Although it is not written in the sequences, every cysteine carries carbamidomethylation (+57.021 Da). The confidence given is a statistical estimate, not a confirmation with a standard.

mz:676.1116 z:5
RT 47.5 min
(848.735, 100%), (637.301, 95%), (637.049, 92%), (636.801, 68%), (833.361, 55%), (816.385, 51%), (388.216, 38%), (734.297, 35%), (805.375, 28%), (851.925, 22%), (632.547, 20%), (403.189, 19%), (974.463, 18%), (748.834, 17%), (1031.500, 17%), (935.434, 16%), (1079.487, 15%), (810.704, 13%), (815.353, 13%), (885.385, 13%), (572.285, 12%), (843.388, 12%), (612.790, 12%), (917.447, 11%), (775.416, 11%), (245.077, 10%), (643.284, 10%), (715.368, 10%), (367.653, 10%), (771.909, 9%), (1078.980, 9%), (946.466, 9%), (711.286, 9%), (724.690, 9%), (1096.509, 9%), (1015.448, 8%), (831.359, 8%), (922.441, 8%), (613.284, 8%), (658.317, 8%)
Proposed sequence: CTKPSCVPPCQNGGMCLRPQLCVCKPGSK [0.90]
Molecular formula: C136H230N44O42S7
Backbone bonds with an ion: 12 of 28
Species: Mus musculus
Observed mass: 3375.522 Da
Stretches of unproven order: C1-C6, P9-Q11, R18-L21, V23-K25, P26-K29
Annotation: 367.653: b6++ | 388.216: y4+ | 715.368: y12++ | 734.297: b6+ | 771.909: y13++ | 775.416: y7+ | 815.353: b7-H2O+ | 816.385: y21+++ | 833.361: b7+ | 848.735: y22+++ | 851.925: y14++ | 917.447: y15++ | 935.434: y8+ | 974.463: y17++ | 1031.500: y18++

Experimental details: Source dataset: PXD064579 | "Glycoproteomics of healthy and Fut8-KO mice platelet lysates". The biological material was derived from Mus musculus. The sample: material: platelet lysate; extract: HILIC glycopeptide enrichment of tryptic peptides. Enzyme: trypsin. The spectra come from Orbitrap Exploris 480, and fragmentation was by HCD.